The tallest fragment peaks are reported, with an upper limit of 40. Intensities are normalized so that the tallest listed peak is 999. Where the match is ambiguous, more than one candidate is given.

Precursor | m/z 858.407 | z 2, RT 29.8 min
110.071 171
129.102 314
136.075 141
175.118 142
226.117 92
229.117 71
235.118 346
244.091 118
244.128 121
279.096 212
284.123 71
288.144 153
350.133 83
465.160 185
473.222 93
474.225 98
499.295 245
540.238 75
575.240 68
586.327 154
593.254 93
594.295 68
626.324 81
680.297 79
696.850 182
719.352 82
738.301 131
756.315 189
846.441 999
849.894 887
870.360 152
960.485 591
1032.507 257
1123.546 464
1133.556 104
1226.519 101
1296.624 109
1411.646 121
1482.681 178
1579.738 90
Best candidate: YDADKYNPYSPQVR [high, 99%]
Molecular formula: C77H110N20O25
Monoisotopic mass: 1714.7951 Da
Explained intensity: 65%
Backbone bonds with an ion: 9 of 13
Source protein: beta-N-acetylhexosaminidase (LOC116300351, A0A6P8IF06)
Position in protein: 181-194
Observed mass: 1714.799 Da
Interpreted peaks: immonium Y = 136.075, y1 = 175.118, int(PQ) = 226.117, int(DK) = 244.128, b2 = 279.096, b3 = 350.133, b4 = 465.160, y4 = 499.295, b5-18 = 575.240, y5 = 586.327, b5 = 593.254, y10(2+) = 626.324, y12(2+) = 719.352, b6-18 = 738.301, b6 = 756.315, y7 = 846.441, parent-17(2+) = 849.894, b7 = 870.360, y8 = 960.485, y9 = 1123.546

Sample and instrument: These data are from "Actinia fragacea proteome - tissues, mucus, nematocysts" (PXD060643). The analysed material came from Actinia fragacea. Experimental condition: extract: SDT buffer protein extract, trypsin digest. Proteins were digested with trypsin. The mass spectrometer used for acquisition was Q Exactive HF.